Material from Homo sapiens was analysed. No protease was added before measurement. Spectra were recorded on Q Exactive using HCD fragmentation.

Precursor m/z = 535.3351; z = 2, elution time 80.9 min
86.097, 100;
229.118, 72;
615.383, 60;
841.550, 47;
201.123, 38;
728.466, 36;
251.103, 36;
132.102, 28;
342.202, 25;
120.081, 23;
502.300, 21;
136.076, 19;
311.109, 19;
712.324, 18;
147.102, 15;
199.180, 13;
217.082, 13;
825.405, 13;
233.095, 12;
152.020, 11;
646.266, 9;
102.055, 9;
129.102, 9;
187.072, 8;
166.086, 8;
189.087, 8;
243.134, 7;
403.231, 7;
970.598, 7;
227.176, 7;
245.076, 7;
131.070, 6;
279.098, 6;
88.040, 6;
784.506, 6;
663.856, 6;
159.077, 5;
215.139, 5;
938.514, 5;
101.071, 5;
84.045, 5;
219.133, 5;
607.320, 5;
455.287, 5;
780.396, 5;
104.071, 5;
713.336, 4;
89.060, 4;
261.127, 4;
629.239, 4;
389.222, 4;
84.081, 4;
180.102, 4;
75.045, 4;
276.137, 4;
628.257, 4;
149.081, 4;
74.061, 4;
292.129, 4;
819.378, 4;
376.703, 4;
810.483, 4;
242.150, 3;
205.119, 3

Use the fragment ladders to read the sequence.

Precursor m/z 535.3351, charge 2+, neutral mass 1068.656 Da.

y series from the C-terminal end, starting value H2O + H+ (19.018):
y(n) 403.231: +384.213 = an unresolved gap
y(n) 502.300: +99.069 = V
y(n) 615.383: +113.083 = L/I
y(n) 728.466: +113.083 = L/I
y(n) 841.550: +113.084 = L/I
y(n) 970.598: +129.048 = E
Going from the last y ion to the whole peptide (MH+): 99.06 = V

From the N-terminus, the b series, with one proton (1.007) as its origin:
b2 229.118: +228.111 = perhaps D + L/I, or E + V, or M + P (order unknown)
b3 342.202: +113.084 = L/I
b4 455.287: +113.085 = L/I

Partial sequence: VELLLV<gap 384.213>. L = Leu or Ile.

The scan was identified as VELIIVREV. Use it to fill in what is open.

- REV: calculated 384.212, observed 384.213
Peptide mass: 1068.654 Da (calculated).

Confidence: confident
Interpreted peaks:
403.231,y3 +REV
502.300,y4 +V
615.383,y5 +I
728.466,y6 +I
841.550,y7 +L
970.598,y8 +E
229.118,b2 +VE
342.202,b3 +L
455.287,b4 +I
201.123,a2
199.180,int. LI-28
215.139,int. EL-28
227.176,int. LI
243.134,int. EL
84.045,E-18 immonium
86.097,L/I immonium
102.055,E immonium